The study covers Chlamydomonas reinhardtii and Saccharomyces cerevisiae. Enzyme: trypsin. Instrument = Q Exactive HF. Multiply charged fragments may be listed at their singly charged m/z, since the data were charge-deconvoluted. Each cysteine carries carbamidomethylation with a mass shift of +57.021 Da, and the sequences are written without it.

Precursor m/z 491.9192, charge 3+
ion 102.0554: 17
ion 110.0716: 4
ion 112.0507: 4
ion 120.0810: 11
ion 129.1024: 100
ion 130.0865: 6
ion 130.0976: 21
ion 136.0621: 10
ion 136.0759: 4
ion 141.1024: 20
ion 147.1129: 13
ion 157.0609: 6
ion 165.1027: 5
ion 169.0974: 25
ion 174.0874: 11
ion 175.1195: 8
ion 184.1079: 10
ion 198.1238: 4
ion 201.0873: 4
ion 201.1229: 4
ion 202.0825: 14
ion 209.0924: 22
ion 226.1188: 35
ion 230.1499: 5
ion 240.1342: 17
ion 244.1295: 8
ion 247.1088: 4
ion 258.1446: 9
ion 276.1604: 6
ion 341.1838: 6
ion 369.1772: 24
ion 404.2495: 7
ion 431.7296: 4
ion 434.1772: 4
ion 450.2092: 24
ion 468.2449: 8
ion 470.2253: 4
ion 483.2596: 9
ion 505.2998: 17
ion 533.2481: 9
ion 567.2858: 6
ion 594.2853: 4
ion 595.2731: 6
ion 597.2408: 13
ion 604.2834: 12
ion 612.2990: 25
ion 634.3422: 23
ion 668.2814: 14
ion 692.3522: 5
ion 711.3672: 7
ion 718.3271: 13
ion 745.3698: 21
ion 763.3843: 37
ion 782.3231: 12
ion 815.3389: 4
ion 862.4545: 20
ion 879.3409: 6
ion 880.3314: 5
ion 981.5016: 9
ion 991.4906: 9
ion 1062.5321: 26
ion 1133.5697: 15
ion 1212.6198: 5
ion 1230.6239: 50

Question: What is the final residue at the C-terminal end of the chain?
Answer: K = lysine.

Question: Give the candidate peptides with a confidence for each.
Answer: DKPAAEVEETKEK
ID confidence: very high
Other candidates: nothing close

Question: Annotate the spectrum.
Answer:
| m/z | ion |
|---|---|
| 147.1129 | y1 |
| 404.2495 | y3 |
| 505.2998 | y4 |
| 634.3422 | y5 |
| 763.3843 | y6 |
| 862.4545 | y7 |
| 431.7296 | y7^2 |
| 991.4906 | y8 |
| 1062.5321 | y9 |
| 1133.5697 | y10 |
| 567.2858 | y10^2 |
| 1230.6239 | y11 |
| 244.1295 | b2 |
| 341.1838 | b3 |
| 483.2596 | b5 |
| 612.2990 | b6 |
| 711.3672 | b7 |
| 129.1024 | y1-H2O |
| 130.0865 | y1-NH3 |
| 258.1446 | y2-H2O |
| 745.3698 | y6-H2O |
| 1212.6198 | y11-H2O |
| 226.1188 | b2-H2O |
| 594.2853 | b6-H2O |
| 595.2731 | b6-NH3 |
| 141.1024 | internal-PA-CO |
| 169.0974 | internal-PA |
| 201.0873 | internal-AE |
| 230.1499 | internal-TK |
| 240.1342 | internal-PAA |
| 369.1772 | internal-PAAE |
| 468.2449 | internal-PAAEV |
| 102.0554 | E immonium |

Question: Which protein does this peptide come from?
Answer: Nucleolar protein 56 (NOP56, Q12460, Saccharomyces cerevisiae), residues 438 to 450.

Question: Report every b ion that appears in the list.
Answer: b2, b3, b5, b6 and b7.